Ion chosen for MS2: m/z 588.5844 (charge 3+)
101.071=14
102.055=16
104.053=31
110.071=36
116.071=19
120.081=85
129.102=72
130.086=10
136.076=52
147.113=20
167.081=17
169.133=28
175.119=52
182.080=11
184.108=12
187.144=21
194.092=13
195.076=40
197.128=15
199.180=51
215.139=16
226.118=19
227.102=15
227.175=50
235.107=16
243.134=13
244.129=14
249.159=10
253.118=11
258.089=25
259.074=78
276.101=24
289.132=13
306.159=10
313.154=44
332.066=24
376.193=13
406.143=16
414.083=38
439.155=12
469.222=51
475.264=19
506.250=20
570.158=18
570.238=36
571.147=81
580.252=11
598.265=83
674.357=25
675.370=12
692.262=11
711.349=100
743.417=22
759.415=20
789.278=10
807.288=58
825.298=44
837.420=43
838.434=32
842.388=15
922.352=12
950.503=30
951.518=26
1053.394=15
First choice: EQEHADDPMLEYMR
Reliability: firm
Lower-ranked matches: none found
Modified residues: none | Molecular formula: C73H110N20O27S2 | Matched intensity: 34% | Source protein: BUD13 homolog (anon-WO0118547.376, Q9VC60) | Neutral mass: 1762.731 Da
Fragment matches: 175.119 y1, 306.159 y2, 469.222 y3, 598.265 y4, 711.349 y5, 842.388 y6, 825.298 b7, 922.352 b8, 1053.394 b9, 289.132 y2-NH3, 580.252 y4-H2O, 692.262 b6-H2O, 807.288 b7-H2O, 102.055 a1, 439.155 int(HADD), 101.071 immonium Q, 104.053 immonium M, 110.071 immonium H, 136.076 immonium Y

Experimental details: The material is from Drosophila melanogaster. Cleaved with trypsin. Peptides were fragmented with HCD and the spectra were recorded on Q Exactive.